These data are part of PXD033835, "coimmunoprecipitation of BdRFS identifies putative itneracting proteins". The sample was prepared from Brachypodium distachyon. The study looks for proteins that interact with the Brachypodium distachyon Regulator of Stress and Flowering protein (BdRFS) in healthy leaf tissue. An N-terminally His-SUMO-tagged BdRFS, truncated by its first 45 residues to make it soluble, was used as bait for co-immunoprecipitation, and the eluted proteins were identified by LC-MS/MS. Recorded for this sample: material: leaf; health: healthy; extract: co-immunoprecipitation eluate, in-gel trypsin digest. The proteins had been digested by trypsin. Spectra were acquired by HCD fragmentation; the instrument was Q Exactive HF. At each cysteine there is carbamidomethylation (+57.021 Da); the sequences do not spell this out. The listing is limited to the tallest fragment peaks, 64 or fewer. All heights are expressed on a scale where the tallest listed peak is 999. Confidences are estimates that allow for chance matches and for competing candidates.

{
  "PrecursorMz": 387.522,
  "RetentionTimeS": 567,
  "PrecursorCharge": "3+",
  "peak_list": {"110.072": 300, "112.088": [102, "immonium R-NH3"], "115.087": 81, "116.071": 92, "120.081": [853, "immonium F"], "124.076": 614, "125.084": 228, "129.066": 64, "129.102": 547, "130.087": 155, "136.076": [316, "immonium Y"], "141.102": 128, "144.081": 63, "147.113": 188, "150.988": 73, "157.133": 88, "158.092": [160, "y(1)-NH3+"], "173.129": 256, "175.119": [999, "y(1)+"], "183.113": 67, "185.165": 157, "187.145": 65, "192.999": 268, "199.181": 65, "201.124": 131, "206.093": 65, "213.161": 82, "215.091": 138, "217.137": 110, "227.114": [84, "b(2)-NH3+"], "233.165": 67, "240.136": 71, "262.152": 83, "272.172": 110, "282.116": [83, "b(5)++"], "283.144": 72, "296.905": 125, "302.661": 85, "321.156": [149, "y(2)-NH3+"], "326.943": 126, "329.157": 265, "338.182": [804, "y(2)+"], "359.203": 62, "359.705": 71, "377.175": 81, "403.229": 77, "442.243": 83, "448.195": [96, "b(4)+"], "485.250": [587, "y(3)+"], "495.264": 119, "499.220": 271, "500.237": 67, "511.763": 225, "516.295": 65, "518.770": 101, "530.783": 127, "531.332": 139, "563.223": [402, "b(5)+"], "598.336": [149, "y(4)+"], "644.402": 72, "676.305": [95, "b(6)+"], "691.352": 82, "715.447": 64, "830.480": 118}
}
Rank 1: SRM(+15.99)GDLFYR, almost certain
PTMs: oxidation on M3; Formula: C50H77N15O15S; Monoisotopic mass: 1159.5444 Da; Share of listed intensity explained: 42%; Cleavages seen: 5 of 8; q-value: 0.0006; Species: Brachypodium distachyon; Precursor neutral mass: 1159.544 Da